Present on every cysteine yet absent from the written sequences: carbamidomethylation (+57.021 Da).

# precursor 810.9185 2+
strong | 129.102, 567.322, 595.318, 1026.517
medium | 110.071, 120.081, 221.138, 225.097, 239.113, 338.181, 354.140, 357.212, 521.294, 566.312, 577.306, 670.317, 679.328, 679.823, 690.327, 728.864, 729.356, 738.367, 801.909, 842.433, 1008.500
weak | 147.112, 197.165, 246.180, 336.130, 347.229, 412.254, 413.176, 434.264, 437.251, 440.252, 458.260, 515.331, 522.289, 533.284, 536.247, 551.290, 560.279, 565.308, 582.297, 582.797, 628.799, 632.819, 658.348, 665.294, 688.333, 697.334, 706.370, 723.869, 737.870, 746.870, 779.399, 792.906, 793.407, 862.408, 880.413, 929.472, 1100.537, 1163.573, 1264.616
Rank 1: KIDTHPSPSHSSTVK - 99%
Modifications: none; Molecular formula: C69H113N21O24; Calculated monoisotopic mass: 1619.8267 Da; Mass error: -2.6 ppm; Share of listed intensity explained: 78%; Source protein: THO complex subunit 2 (THOC2, Q8NI27); Species: Homo sapiens
Ion assignments: 147.112 [y1], 246.180 [y2], 347.229 [y3], 434.264 [y4], 521.294 [y5], 658.348 [y6], 842.433 [y8], 929.472 [y9], 1026.517 [y10], 1163.573 [y11], 582.297 [y11²⁺], 1264.616 [y12], 632.819 [y12²⁺], 690.327 [y13²⁺], 746.870 [y14²⁺], 357.212 [b3], 458.260 [b4], 595.318 [b5], 779.399 [b7], 1100.537 [b10], 688.333 [b13²⁺], 737.870 [b14²⁺], 129.102 [y1-H2O], 1008.500 [y10-H2O], 738.367 [y14-NH3²⁺], 440.252 [b4-H2O], 577.306 [b5-H2O], 628.799 [b12-H2O²⁺], 679.328 [b13-H2O²⁺], 679.823 [b13-NH3²⁺], 728.864 [b14-H2O²⁺], 729.356 [b14-NH3²⁺], 567.322 [a5], 801.909 [precursor-H2O²⁺], 225.097 [SH internal], 239.113 [TH internal], 336.130 [DTH-H2O internal], 354.140 [DTH internal], 413.176 [HSST internal], 110.071 [immonium H], 582.797 [y11²⁺ 13C]

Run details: The analysed material came from Homo sapiens. Experimental condition: run type: fraction series; strain: MHCC97H; material: cells; health: hepatocellular carcinoma; method: Q Exactive, data-dependent LC-MS/MS. Spectra were acquired by HCD fragmentation.